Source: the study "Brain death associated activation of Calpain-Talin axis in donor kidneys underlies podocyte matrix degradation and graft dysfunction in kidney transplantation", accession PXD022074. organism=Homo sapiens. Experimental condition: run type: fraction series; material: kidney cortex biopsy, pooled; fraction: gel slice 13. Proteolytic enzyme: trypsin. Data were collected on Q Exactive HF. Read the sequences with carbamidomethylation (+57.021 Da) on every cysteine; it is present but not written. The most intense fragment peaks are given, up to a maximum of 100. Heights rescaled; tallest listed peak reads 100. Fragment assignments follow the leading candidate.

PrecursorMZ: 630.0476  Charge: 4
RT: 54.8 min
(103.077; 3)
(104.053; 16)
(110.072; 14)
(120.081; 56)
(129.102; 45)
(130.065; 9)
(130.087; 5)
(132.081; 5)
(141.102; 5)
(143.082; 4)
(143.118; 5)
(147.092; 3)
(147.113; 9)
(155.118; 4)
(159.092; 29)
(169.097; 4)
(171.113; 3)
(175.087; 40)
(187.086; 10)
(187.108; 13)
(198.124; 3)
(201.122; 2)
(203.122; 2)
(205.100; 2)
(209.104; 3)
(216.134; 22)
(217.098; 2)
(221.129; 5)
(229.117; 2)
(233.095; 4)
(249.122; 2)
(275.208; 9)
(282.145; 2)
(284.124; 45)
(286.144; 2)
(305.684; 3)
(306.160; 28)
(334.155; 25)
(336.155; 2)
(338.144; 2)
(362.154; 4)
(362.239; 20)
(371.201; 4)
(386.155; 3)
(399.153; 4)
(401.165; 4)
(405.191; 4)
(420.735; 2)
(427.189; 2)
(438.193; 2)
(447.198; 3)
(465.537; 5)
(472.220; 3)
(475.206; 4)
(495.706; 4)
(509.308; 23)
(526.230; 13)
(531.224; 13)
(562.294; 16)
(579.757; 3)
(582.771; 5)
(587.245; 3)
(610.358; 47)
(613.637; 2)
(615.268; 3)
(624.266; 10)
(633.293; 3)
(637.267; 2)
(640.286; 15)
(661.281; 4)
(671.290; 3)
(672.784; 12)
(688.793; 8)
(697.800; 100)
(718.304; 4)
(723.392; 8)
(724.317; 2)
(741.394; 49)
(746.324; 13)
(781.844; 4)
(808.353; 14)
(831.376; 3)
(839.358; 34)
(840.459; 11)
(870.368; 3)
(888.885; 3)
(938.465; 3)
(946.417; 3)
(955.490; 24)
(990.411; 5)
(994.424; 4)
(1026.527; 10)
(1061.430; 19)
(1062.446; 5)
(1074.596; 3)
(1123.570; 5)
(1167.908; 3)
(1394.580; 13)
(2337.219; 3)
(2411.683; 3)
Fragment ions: 147.11 = y1, 275.21 = y2, 362.24 = y3, 509.31 = y4, 610.36 = y5, 305.68 = y5 2+, 741.39 = y6, 371.20 = y6 2+, 840.46 = y7, 420.74 = y7 2+, 955.49 = y8, 1026.53 = y9, 1123.57 = y10, 562.29 = y10 2+, 334.16 = b2, 405.19 = b3, 671.29 = b5, 336.16 = b5 2+, 808.35 = b6, 994.42 = b7, 526.23 = b8 2+, 582.77 = b9 2+, 640.29 = b10 2+, 427.19 = b10 3+, 1394.58 = b11, 697.80 = b11 2+, 465.54 = b11 3+, 746.32 = b12 2+, 781.84 = b13 2+, 839.36 = b14 2+, 888.89 = b15 2+, 129.10 = y1-H2O, 130.09 = y1-NH3, 723.39 = y6-H2O, 938.47 = y8-NH3, 688.79 = b11-H2O 2+, 306.16 = a2, 141.10 = internal-PA-CO, 143.12 = internal-GL-CO, 169.10 = internal-PA, 171.11 = internal-GL, 198.12 = internal-SK-H2O, 201.12 = internal-LD-CO, 205.10 = internal-MT-CO, 209.10 = internal-AH, 216.13 = internal-SK, 221.13 = internal-TF-CO, 229.12 = internal-LD, 233.10 = internal-MT, 249.12 = internal-TF, 284.12 = internal-DPA, 338.14 = internal-AHE, 399.15 = internal-DDPA, 401.17 = internal-GLDD, 472.22 = internal-WGLD, 475.21 = internal-AHEH, 104.05 = imm M, 110.07 = imm H, 120.08 = imm F, 159.09 = imm W
Top hit: FWAHEHWGLDDPADVMTFSKK (very strong)
Modified residues: none
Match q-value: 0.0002
Species: Homo sapiens
Precursor neutral mass: 2516.161 Da